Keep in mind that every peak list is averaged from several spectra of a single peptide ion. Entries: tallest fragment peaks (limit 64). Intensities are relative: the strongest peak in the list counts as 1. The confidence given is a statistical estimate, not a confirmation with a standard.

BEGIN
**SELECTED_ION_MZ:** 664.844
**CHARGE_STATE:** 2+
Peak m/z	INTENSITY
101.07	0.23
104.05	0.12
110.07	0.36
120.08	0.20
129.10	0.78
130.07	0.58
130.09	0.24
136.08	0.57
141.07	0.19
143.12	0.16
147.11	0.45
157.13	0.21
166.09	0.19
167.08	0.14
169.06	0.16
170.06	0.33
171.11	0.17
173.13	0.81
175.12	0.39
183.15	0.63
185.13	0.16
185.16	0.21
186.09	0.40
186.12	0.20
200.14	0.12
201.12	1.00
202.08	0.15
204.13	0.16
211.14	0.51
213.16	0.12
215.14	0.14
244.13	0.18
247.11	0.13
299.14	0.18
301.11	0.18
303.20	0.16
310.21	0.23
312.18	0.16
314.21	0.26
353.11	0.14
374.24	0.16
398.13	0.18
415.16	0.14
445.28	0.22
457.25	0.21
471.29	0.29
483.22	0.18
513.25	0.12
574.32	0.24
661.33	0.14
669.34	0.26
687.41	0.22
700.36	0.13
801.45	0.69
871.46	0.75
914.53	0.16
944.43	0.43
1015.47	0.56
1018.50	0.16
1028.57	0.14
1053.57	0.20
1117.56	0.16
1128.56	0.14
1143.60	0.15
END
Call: ANDNINLEAAGVK - secure, 99%
Modified residues: none; Formula: C55H93N17O21; Theoretical neutral mass: 1327.6732 Da; Taxon: Escherichia coli
Peak labels: 129.10 y1-H2O+ | 130.09 y1-NH3+ | 147.11 y1+ | 169.06 b2-NH3+ | 186.09 b2+ | 301.11 b3+ | 303.20 y3+ | 374.24 y4+ | 398.13 b4-NH3+ | 415.16 b4+ | 445.28 y5+ | 574.32 y6+ | 687.41 y7+ | 801.45 y8+ | 914.53 y9+ | 1028.57 y10+ | 1143.60 y11+

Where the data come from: Biological source: Escherichia coli. Fragmentation | HCD.